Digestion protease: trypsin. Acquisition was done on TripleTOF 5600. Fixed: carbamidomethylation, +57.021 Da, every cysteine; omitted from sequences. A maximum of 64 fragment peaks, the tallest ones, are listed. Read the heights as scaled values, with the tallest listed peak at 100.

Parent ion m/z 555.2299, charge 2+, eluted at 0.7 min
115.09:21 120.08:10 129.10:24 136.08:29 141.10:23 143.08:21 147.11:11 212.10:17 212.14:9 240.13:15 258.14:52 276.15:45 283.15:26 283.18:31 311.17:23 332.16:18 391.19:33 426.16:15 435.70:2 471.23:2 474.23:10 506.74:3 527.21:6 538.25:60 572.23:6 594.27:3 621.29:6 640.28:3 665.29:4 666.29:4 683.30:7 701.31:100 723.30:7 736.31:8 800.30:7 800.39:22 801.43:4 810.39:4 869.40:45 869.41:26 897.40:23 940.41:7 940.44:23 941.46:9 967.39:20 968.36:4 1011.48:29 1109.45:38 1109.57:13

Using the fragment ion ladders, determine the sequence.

The neutral mass is 1108.445 Da for the 2+ precursor at m/z 555.2299.

y ions read from the C-terminal end; the starting point is water plus a proton (19.018):
y1 147.11: +128.09 = K
y2 276.15: +129.04 = E
y3 391.19: +115.04 = D
y4 538.25: +147.06 = F
y5 701.31: +163.06 = Y
y6 800.39: +99.08 = V
y7 967.39: +167.00 = S(+79.97)
From the final y ion to the full peptide (MH+): 142.06 = a mass that would fit A + A

These singly charged ions give only part of the sequence: [142.06 Da]S(ph)VYFDEK.

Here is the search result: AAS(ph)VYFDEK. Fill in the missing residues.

142.06 = AA (calculated 142.074)
The whole peptide comes to 1108.448 Da, against 1108.445 measured.

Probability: 99%
Ions assigned: {"y1": 147.11, "y2": 276.15, "y3": 391.19, "y4": 538.25, "y5": 701.31, "y6": 800.39, "y7": 967.39, "b2": 143.08, "y1-H2O": 129.10, "y2-H2O": 258.14, "y5-H2O": 683.30, "y7-H3PO4": 869.40, "y8-H3PO4": 940.44, "b3-H3PO4": 212.10, "b4-H3PO4": 311.17, "b5-H3PO4": 474.23, "a2": 115.09, "imm(Y)": 136.08}